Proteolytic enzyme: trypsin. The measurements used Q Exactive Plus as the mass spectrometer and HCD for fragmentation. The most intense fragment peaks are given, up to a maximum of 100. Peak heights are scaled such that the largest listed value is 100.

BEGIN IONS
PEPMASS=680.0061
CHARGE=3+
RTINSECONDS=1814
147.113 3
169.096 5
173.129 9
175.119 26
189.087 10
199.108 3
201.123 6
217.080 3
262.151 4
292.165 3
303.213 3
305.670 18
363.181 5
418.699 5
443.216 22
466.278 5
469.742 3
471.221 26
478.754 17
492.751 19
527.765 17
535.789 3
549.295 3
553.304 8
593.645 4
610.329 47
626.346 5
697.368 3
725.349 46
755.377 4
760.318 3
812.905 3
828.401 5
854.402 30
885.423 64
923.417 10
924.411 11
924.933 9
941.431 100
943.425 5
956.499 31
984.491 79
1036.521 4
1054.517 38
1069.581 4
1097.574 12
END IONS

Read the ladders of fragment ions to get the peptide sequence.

The precursor m/z of 680.0061 at charge 3+ translates to a neutral mass of 2036.996 Da.

y series, C-terminal residue first, counted from water plus a proton (19.018):
y1 175.119: +156.101 = R
y2 303.213: +128.094 = K
y3 466.278: +163.065 = Y
y4 553.304: +87.026 = S
y5 610.329: +57.025 = G
y6 725.349: +115.020 = D
y7 854.402: +129.053 = E
y8 941.431: +87.029 = S
y9 1054.517: +113.086 = L/I
Step from the final y ion to the whole peptide (MH+): 983.49 = an open gap

Take a proton (1.007) as the start and read the b series from the N-terminus:
b 697.368: +696.361 = an open gap
b 828.401: +131.033 = M
b 885.423: +57.022 = G
b 984.491: +99.068 = V
b 1097.574: +113.083 = L/I

Combined: [696.361 Da]MGVLSEDGSYKR. These steps give only the mass of each gap. Leu and Ile weigh the same, so both are written L.

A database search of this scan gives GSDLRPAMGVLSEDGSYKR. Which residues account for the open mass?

- GSDLRPA: calculated 696.355, observed 696.361
The whole peptide comes to 2036.995 Da, against 2036.996 measured.

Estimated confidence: 99%
Peak annotations:
  941.431 y8
  984.491 b10
  885.423 b9
  610.329 y5
  725.349 y6
  1054.517 y9
  956.499 a10
  854.402 y7
  471.221 y8²⁺
  175.119 y1
  443.216 b9²⁺
  492.751 b10²⁺
  305.670 y5²⁺
  527.765 y9²⁺
  1097.574 b11
  924.411 y8-NH3
  923.417 y8-H2O
  189.087 internal SE-CO
  173.129 internal LS-CO
  553.304 y4
  201.123 internal LS
  363.181 y6²⁺
  466.278 y3
  828.401 b8
  418.699 y7-H2O²⁺
  169.096 internal PA
  593.645 y16³⁺
  1069.581 a11
  1036.521 y9-H2O
  755.377 y14²⁺
  549.295 b11²⁺
  697.368 b7
  303.213 y2
  217.080 internal SE
  292.165 internal YK